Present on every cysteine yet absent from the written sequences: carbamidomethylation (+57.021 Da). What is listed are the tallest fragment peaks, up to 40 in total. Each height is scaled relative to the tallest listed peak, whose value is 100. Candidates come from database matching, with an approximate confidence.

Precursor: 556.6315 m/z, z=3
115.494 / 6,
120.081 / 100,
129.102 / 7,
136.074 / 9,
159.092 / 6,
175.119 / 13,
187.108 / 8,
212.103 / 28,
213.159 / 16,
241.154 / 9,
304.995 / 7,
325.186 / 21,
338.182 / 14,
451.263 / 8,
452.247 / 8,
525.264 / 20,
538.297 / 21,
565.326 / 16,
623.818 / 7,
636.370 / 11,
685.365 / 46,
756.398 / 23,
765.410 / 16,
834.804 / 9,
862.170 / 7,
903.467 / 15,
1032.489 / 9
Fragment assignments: 175.119 is y1 +R; 338.182 is y2 +Y; 451.263 is y3 +L; 538.297 is y4 +S; 685.365 is y5 +F; 756.398 is y6 +A; 903.467 is y7 +F; 241.154 is b2 +[Delta:H(2)C(2)]-IT; 452.247 is b4 +PN; 565.326 is b5 +L; 636.370 is b6 +A; 765.410 is b7 +E; 213.159 is a2; 212.103 is internal-PN; 325.186 is internal-PNL; 525.264 is internal-PNLAE; 120.081 is Imm-F; 136.074 is Imm-Y
Call: [Delta:H(2)C(2)]-ITPNLAEFAFSLYR
Confidence: high, 90%
Precursor mass error: +0.5 ppm | Backbone bonds with an ion: 11 of 13 | Organism: Homo sapiens

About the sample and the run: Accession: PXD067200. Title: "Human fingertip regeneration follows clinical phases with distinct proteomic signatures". The specimen is from Homo sapiens. Cleaved with trypsin. Measurements were performed with Q Exactive HF as the instrument.